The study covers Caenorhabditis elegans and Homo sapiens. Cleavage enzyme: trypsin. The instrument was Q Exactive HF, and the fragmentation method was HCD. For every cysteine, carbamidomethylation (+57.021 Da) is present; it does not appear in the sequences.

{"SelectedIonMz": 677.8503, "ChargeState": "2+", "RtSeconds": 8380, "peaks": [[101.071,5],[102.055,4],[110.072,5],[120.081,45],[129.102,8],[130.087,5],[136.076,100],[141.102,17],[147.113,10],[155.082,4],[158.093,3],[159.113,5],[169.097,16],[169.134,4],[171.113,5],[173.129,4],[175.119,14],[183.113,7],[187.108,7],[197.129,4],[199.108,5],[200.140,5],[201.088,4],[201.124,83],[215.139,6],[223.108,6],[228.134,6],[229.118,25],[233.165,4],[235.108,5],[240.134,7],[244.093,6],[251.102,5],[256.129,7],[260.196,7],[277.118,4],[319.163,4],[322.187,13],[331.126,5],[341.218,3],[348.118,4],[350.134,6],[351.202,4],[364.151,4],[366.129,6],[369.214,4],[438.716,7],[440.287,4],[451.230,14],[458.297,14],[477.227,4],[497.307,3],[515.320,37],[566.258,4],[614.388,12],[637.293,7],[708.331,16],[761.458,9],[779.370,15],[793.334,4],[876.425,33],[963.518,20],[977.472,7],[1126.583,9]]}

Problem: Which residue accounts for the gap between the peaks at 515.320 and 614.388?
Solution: The spacing of 99.068 matches valine (V), whose residue mass is 99.068.

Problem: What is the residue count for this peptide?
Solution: The peptide has 12 residues.

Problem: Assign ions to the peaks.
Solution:
  147.11 y1 +K
  260.20 y2 +L
  458.30 y4 +PT
  515.32 y5 +G
  614.39 y6 +V
  761.46 y7 +F
  963.52 y9 +SD
  1126.58 y10 +Y
  229.12 b2 +DL
  129.10 y1-H2O
  130.09 y1-NH3
  440.29 y4-H2O
  497.31 y5-H2O
  201.12 a2
  155.08 internal-GP
  171.11 internal-PT-CO
  197.13 internal-TL-H2O
  199.11 internal-PT
  215.14 internal-TL
  223.11 internal-YS-CO
  251.10 internal-YS
  256.13 internal-GPT
  348.12 internal-YSD-H2O
  350.13 internal-SDF
  366.13 internal-YSD
  369.21 internal-GPTL
  120.08 imm(F)
  136.08 imm(Y)

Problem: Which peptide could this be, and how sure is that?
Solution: DLYSDFVGPTLK (firm)

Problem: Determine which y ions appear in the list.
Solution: y1, y2, y4, y5, y6, y7, y9 and y10.

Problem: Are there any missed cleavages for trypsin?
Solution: Zero.

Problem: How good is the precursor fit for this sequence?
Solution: That is an error of +3.3 ppm, since the calculated m/z is 677.8481.